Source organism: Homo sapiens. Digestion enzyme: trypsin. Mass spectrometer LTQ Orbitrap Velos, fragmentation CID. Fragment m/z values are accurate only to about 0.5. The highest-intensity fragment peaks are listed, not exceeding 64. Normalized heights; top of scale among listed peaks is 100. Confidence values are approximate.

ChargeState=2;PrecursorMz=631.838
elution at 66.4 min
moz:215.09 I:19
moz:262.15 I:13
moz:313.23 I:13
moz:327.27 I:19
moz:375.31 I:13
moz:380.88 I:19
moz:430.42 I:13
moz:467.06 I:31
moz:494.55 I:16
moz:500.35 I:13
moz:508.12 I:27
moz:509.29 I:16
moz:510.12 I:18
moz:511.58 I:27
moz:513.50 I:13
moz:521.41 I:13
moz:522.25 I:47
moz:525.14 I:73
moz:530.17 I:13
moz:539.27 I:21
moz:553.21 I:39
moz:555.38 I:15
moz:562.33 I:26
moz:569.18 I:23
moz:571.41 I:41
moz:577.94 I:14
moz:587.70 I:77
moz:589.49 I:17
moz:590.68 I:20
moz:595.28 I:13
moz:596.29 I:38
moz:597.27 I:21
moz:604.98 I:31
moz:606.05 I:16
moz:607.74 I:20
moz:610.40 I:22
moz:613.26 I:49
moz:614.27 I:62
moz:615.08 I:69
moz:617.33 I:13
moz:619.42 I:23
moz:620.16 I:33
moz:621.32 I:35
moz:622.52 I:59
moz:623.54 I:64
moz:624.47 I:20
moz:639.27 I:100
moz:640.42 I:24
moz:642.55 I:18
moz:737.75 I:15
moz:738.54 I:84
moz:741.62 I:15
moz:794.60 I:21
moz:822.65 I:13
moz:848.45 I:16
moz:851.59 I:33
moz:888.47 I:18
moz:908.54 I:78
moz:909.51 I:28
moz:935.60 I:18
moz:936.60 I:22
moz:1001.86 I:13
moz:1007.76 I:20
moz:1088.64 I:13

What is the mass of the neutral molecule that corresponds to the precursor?
1261.661 Da; that is (m/z − 1.00728) times 2.

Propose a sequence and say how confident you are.
* DVLSNLVM(+15.99)ISR - near certain, 99%

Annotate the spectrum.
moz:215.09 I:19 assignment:b2
moz:262.15 I:13 assignment:y2
moz:313.23 I:13 assignment:unknown
moz:327.27 I:19 assignment:unknown
moz:375.31 I:13 assignment:y3
moz:380.88 I:19 assignment:unknown
moz:430.42 I:13 assignment:unknown
moz:467.06 I:31 assignment:unknown
moz:494.55 I:16 assignment:unknown
moz:500.35 I:13 assignment:unknown
moz:508.12 I:27 assignment:unknown
moz:509.29 I:16 assignment:unknown
moz:510.12 I:18 assignment:unknown
moz:511.58 I:27 assignment:unknown
moz:513.50 I:13 assignment:unknown
moz:521.41 I:13 assignment:unknown
moz:522.25 I:47 assignment:y4
moz:525.14 I:73 assignment:y9 2+
moz:530.17 I:13 assignment:unknown
moz:539.27 I:21 assignment:unknown
moz:553.21 I:39 assignment:unknown
moz:555.38 I:15 assignment:unknown
moz:562.33 I:26 assignment:unknown
moz:569.18 I:23 assignment:unknown
moz:571.41 I:41 assignment:unknown
moz:577.94 I:14 assignment:unknown
moz:587.70 I:77 assignment:unknown
moz:589.49 I:17 assignment:unknown
moz:590.68 I:20 assignment:unknown
moz:595.28 I:13 assignment:unknown
moz:596.29 I:38 assignment:unknown
moz:597.27 I:21 assignment:unknown
moz:604.98 I:31 assignment:unknown
moz:606.05 I:16 assignment:unknown
moz:607.74 I:20 assignment:unknown
moz:610.40 I:22 assignment:unknown
moz:613.26 I:49 assignment:unknown
moz:614.27 I:62 assignment:unknown
moz:615.08 I:69 assignment:unknown
moz:617.33 I:13 assignment:unknown
moz:619.42 I:23 assignment:unknown
moz:620.16 I:33 assignment:unknown
moz:621.32 I:35 assignment:y5
moz:622.52 I:59 assignment:prec-H2O 2+
moz:623.54 I:64 assignment:unknown
moz:624.47 I:20 assignment:unknown
moz:639.27 I:100 assignment:unknown
moz:640.42 I:24 assignment:unknown
moz:642.55 I:18 assignment:unknown
moz:737.75 I:15 assignment:unknown
moz:738.54 I:84 assignment:unknown
moz:741.62 I:15 assignment:unknown
moz:794.60 I:21 assignment:unknown
moz:822.65 I:13 assignment:unknown
moz:848.45 I:16 assignment:y7
moz:851.59 I:33 assignment:unknown
moz:888.47 I:18 assignment:b8
moz:908.54 I:78 assignment:unknown
moz:909.51 I:28 assignment:unknown
moz:935.60 I:18 assignment:y8
moz:936.60 I:22 assignment:unknown
moz:1001.86 I:13 assignment:unknown
moz:1007.76 I:20 assignment:unknown
moz:1088.64 I:13 assignment:b10

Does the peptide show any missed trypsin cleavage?
It has none.

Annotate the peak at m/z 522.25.
The peak at m/z 522.25 is y4: the last 4 residues (MISR), charge 1+.

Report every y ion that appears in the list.
y2, y3, y4, y5, y7, y8 and y9.